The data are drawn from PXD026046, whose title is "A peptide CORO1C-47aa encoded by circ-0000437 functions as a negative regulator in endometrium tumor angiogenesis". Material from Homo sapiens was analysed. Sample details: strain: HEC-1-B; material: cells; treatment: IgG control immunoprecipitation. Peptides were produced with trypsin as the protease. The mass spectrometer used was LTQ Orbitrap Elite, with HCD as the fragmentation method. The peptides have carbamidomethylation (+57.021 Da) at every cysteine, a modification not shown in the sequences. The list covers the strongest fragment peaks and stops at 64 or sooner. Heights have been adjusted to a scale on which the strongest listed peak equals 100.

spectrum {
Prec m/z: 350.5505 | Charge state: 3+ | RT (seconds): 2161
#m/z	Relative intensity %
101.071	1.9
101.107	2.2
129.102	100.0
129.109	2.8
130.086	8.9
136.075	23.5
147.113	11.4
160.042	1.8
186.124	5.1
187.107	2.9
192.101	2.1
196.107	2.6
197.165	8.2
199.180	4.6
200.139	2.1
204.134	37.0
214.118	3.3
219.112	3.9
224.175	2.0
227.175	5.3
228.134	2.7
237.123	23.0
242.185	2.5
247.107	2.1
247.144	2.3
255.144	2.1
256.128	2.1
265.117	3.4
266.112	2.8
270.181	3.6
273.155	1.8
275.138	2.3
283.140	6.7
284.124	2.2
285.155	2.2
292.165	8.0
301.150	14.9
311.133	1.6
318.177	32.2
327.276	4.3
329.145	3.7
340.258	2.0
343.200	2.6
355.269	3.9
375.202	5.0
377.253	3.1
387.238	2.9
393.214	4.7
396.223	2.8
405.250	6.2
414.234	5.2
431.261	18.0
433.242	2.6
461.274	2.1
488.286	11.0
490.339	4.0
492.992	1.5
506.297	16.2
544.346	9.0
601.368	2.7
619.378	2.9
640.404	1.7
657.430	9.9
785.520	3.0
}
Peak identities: 147.11 [y1 +K]; 204.13 [y2 +G]; 318.18 [y3 +N]; 431.26 [y4 +L]; 544.35 [y5 +I]; 657.43 [y6 +L]; 785.52 [y7 +K]; 265.12 [b2 +TY]; 393.21 [b3 +K]; 506.30 [b4 +L]; 619.38 [b5 +I]; 129.10 [y1-H2O]; 130.09 [y1-NH3]; 186.12 [y2-H2O]; 187.11 [y2-NH3]; 301.15 [y3-NH3]; 414.23 [y4-NH3]; 640.40 [y6-NH3]; 247.11 [b2-H2O]; 375.20 [b3-H2O]; 488.29 [b4-H2O]; 601.37 [b5-H2O]; 237.12 [a2]; 199.18 [internal-LI-CO]; 200.14 [internal-LN-CO]; 227.18 [internal-LI]; 228.13 [internal-LN]; 242.19 [internal-KL]; 285.16 [internal-LNG]; 292.17 [internal-YK]; 340.26 [internal-LIL]; 355.27 [internal-KLI]; 405.25 [internal-YKL]; 101.11 [immonium K]; 136.08 [immonium Y]
Sequence: TYKLILNGK
Estimated probability: 0.99
Alternatives: none
Monoisotopic mass: 1048.6281 Da | Precursor mass error: +1.5 ppm | Bond coverage: 7 of 8 | From protein: Immunoglobulin G-binding protein G (spg, P06654) | Position in protein: 228-236 | Taxon: Streptococcus sp. | Measured neutral mass: 1048.630 Da | Peptide ends: one end was not made by the enzyme | Residues the ladder does not order: T1-Y2